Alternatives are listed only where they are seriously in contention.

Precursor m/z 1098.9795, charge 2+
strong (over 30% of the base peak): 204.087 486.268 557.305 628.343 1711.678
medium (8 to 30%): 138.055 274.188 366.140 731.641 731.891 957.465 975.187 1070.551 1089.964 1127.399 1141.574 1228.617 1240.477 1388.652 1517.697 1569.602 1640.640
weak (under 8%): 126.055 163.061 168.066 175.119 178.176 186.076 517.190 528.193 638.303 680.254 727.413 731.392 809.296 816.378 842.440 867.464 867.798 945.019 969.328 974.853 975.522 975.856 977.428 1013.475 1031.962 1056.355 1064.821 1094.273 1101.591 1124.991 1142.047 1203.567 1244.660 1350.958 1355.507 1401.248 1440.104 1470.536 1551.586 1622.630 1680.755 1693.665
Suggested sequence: DQSGEYEC[Carbamidomethyl]SALN[Deamidated]DVAAPDVR
ID confidence: very strong
Alternative assignments: n/a
Mods: carbamidomethylation on C8 and deamidation on N12
Backbone bonds with an ion: 15 of 19
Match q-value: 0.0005
Order not shown by the fragments: D1-Q2, S3-E5, P17-D18
Annotated peaks:
- 486.268: y(4)
- 557.305: y(5)
- 1711.678: b(16)
- 628.343: y(6)
- 1640.640: b(15)
- 957.465: y(9)
- 1569.602: b(14)
- 1388.652: y(13)
- 1070.551: y(10)
- 274.188: y(2)
- 1127.399: b(10)
- 1517.697: y(14)
- 1228.617: y(12)
- 1240.477: b(11)
- 1089.964: precursor-H2O 2+
- 809.296: b(7)
- 842.440: y(8)
- 517.190: b(5)
- 1680.755: y(15)
- 1693.665: b(16)-H2O
- 175.119: y(1)
- 977.428: y(18) 2+
- 680.254: b(6)
- 727.413: y(7)
- 969.328: b(8)
- 1355.507: b(12)
- 1551.586: b(14)-H2O
- 1470.536: b(13)
- 1622.630: b(15)-H2O
- 1056.355: b(9)

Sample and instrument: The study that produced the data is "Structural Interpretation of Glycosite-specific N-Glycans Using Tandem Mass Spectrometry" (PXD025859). Digest: trypsin. The instrument in this experiment was Orbitrap Fusion Lumos; ions were fragmented by HCD.